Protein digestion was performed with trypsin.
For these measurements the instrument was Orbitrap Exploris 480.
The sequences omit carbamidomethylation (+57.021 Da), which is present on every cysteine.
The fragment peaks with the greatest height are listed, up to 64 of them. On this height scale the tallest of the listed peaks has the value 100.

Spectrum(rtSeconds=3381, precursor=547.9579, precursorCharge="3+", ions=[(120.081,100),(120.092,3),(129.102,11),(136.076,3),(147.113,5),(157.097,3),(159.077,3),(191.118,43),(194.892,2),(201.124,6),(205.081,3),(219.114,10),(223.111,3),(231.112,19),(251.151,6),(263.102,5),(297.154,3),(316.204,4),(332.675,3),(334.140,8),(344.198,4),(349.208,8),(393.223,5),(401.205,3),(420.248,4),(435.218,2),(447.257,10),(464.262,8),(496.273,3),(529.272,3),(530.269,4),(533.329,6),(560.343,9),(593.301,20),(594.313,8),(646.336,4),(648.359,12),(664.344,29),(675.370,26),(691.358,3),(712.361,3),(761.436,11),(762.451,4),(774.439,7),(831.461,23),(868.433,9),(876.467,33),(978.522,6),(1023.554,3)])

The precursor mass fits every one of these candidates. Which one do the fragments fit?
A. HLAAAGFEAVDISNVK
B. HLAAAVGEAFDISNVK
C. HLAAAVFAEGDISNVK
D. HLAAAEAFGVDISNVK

Choice D, HLAAAEAFGVDISNVK.

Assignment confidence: high, 99%
Marked peaks: imm F at 120.081; y1-H2O at 129.102; y1 at 147.113; internal-GV at 157.097; internal-IS at 201.124; b2 at 251.151; b6++ at 297.154; b7++ at 332.675; b4 at 393.223; y4 at 447.257; b5 at 464.262; y5 at 560.343; b6 at 593.301; b7-H2O at 646.336; b7 at 664.344; y6 at 675.370; y7 at 774.439; y8 at 831.461; b9 at 868.433; y9 at 978.522
Another precursor seems to contribute: AFDLDLATTK, charge 2, m/z 547.79; its peaks: b2 at 219.114; b3 at 334.140; y3 at 349.208; y4 at 420.248; y5 at 533.329; y6 at 648.359; y8 at 876.467